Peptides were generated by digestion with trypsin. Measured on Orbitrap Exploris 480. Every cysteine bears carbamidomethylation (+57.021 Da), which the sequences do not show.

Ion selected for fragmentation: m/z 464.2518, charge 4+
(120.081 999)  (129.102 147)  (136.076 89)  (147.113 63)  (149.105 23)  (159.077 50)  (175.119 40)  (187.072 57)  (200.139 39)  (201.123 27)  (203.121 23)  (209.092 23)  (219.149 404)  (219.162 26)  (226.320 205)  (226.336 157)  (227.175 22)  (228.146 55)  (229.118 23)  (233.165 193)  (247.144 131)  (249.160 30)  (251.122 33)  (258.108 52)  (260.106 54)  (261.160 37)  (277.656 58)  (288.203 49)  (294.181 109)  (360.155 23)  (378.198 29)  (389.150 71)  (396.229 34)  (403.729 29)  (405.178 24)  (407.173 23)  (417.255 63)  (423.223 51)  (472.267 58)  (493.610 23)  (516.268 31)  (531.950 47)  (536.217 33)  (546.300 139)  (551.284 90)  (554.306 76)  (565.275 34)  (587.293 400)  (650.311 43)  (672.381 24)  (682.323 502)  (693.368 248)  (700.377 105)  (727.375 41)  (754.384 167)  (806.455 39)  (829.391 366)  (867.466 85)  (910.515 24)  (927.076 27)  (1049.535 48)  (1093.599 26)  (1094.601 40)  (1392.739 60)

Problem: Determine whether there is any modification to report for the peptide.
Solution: The answer is no.

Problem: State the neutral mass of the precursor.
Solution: With 1.00728 as the proton mass, (m/z − 1.00728) × 4 = 1852.978 Da.

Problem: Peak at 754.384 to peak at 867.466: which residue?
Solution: The separation is 113.082, consistent with leucine or isoleucine (L/I) at residue mass 113.084.

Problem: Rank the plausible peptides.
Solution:
1) FIDAANKNIIAEHEIR - near certain, 99%

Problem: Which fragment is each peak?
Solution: immonium F = 120.081; y1 = 175.119; a2 = 233.165; DAA internal = 258.108; b2 = 261.160; y4++ = 277.656; y2 = 288.203; y13+++ = 493.610; y14+++ = 531.950; y4 = 554.306; y6 = 754.384; y7 = 867.466; y9 = 1094.601
Apparently also in the isolation window: RAPFDLFENRK (3+), giving y1 = 147.113; b2 = 228.146; y3 = 417.255; b4 = 472.267; y4 = 546.300; b5 = 587.293; y5 = 693.368; b6 = 700.377; y6 = 806.455